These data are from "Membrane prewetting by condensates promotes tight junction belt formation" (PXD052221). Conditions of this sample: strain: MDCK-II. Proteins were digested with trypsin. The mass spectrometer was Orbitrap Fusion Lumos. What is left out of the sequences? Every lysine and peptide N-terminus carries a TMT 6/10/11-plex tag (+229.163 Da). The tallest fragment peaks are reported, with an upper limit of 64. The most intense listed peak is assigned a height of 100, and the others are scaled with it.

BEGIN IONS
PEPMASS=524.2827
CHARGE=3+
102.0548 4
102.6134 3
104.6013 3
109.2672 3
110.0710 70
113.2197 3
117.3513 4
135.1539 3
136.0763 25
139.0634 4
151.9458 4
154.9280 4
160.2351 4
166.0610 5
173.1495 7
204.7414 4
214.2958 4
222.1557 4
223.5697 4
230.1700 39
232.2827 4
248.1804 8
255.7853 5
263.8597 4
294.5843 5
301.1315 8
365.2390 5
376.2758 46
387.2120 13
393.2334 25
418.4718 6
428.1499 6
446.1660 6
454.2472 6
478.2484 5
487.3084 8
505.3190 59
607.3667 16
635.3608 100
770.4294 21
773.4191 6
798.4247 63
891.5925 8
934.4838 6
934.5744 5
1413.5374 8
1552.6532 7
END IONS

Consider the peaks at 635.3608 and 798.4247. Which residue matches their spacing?
A gap of 163.0639 fits tyrosine (Y), residue mass 163.0633.

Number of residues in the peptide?
A total of 8 residues.

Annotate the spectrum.
635.3608 b3, 110.0710 imm. H, 798.4247 b4, 505.3190 y2, 376.2758 y1, 230.1700 tag ion, 136.0763 imm. Y, 393.2334 b1, 770.4294 a4, 607.3667 a3, 387.2120 y4++, 301.1315 int YH, 487.3084 y2-H2O, 773.4191 y4, 365.2390 a1, 102.0548 imm. E

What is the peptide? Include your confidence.
1) YIEYHMEK (98%)

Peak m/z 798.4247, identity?
It is b4 at m/z 798.4247: the first 4 residues (YIEY), charge 1+.

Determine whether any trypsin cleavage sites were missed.
The peptide contains none.

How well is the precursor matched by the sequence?
By calculation the m/z is 524.2828, which means an error of -0.3 ppm.

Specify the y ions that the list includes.
y1, y2 and y4.